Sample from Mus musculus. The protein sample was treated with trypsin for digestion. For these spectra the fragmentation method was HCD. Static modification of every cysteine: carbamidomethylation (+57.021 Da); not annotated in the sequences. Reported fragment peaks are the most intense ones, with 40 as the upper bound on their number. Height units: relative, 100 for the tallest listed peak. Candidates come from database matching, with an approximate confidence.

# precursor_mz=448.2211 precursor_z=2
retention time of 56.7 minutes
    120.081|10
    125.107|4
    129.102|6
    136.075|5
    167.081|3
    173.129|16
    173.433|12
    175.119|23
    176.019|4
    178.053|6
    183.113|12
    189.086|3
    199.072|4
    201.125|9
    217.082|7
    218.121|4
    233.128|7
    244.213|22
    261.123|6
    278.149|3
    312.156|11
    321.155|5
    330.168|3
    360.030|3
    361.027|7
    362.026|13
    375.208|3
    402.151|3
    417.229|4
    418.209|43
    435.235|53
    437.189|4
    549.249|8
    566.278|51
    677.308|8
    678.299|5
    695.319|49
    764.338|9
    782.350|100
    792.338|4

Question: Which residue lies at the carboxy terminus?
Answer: R, that is, arginine.

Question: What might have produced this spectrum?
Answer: LSEMPYR
Reliability: 99%

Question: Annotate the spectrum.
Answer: 175.119: y1; 435.235: y3; 566.278: y4; 695.319: y5; 782.350: y6; 201.125: b2; 330.168: b3; 321.155: y2-NH3; 417.229: y3-H2O; 418.209: y3-NH3; 549.249: y4-NH3; 677.308: y5-H2O; 678.299: y5-NH3; 764.338: y6-H2O; 183.113: b2-H2O; 312.156: b3-H2O; 173.129: a2; 189.086: SE-CO internal; 199.072: SE-H2O internal; 217.082: SE internal; 233.128: PY-CO internal; 261.123: PY internal; 136.075: immonium Y

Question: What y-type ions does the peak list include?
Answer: y1, y3, y4, y5 and y6.

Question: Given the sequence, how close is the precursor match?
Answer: Theory gives m/z 448.2207; the error is then +0.8 ppm.

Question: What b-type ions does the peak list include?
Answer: b2 and b3.

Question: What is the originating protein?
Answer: Calicin (Ccin, Q8CDE2), residues 310 to 316.